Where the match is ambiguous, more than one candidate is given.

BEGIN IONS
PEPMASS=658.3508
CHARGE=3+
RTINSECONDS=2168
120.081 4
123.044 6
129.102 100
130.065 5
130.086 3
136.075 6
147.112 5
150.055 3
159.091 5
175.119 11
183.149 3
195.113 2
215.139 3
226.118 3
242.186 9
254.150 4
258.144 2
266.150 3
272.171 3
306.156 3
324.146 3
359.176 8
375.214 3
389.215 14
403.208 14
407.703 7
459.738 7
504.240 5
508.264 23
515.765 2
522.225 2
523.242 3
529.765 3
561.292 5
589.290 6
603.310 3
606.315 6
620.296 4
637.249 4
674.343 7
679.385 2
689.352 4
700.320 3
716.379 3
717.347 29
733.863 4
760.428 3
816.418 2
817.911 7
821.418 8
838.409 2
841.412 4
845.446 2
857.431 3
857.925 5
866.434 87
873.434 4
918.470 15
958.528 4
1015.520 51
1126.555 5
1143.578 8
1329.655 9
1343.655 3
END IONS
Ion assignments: 866.434 [y15²⁺]; 1015.520 [y9]; 717.347 [internal PPAHWQ]; 508.264 [y9²⁺]; 918.470 [y8]; 403.208 [internal PPAH]; 389.215 [y3]; 175.119 [y1]; 242.186 [b2]; 1329.655 [y11]; 821.418 [y7]; 1143.578 [y10]; 674.343 [y6]; 817.911 [y14²⁺]; 459.738 [y8²⁺]; 589.290 [internal PPAHW]; 504.240 [y4]; 857.925 [y15-NH3²⁺]; 1126.555 [y10-NH3]; 159.091 [W immonium]; 958.528 [b8]; 120.081 [F immonium]; 620.296 [internal PAHWQ]; 733.863 [y12²⁺]; 857.431 [y15-H2O²⁺]; 306.156 [internal PAH]; 603.310 [y5]; 266.150 [internal PPA]; 523.242 [internal AHWQ]; 324.146 [internal HW]; 226.118 [internal QP]; 195.113 [y3²⁺]
Best candidate: IKPPAHWQPPFAVDVDR
P(correct): 99%
Also possible: none in contention
Modifications: none | Chemical formula: C93H137N25O23 | Monoisotopic mass: 1972.0319 Da | Error: -0.7 ppm | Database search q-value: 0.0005

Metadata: The peptides come from proteins digested with trypsin. These spectra were measured on Orbitrap Fusion.